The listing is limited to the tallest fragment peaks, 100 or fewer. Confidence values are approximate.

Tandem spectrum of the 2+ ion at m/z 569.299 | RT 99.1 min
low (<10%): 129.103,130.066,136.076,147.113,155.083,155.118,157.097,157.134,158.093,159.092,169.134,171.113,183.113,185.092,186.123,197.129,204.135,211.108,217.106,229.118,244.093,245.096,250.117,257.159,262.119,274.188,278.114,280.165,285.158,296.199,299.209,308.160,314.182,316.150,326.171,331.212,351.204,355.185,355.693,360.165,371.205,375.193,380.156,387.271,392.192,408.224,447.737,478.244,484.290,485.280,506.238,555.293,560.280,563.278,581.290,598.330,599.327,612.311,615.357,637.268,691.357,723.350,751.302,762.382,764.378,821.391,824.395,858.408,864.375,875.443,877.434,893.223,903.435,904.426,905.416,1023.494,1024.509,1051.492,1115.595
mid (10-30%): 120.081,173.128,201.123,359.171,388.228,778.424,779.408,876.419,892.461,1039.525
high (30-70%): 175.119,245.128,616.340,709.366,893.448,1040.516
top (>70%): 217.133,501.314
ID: ISLDPGFGFGK
ID confidence: almost certain, 99%
Mods: none
Monoisotopic mass: 1136.5866 Da
Explained intensity: 19%
Bonds covered: 10 of 10
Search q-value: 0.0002
Neutral mass: 1136.583 Da
Assigned peaks: y1+ (147.113) | y2+ (204.135) | y3+ (351.204) | y4+ (408.224) | y5+ (555.293) | y6+ (612.311) | y7+ (709.366) | y7++ (355.185) | y8+ (824.395) | y10+ (1024.509) | b2+ (201.123) | y1-H2O+ (129.103) | y2-H2O+ (186.123) | b2-H2O+ (183.113) | b3-H2O+ (296.199) | a2+ (173.128) | immonium F (120.081)

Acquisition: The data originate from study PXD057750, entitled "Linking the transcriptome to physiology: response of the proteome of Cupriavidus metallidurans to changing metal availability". The sample is from Cupriavidus metallidurans CH34. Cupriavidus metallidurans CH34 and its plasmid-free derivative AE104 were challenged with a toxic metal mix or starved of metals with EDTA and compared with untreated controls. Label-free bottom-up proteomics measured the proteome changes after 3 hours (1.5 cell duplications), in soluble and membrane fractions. The sample: medium: Tris-buffered mineral salt medium with sodium gluconate. The digest was prepared with trypsin. Instrument: Orbitrap Exploris 480; fragmentation: HCD.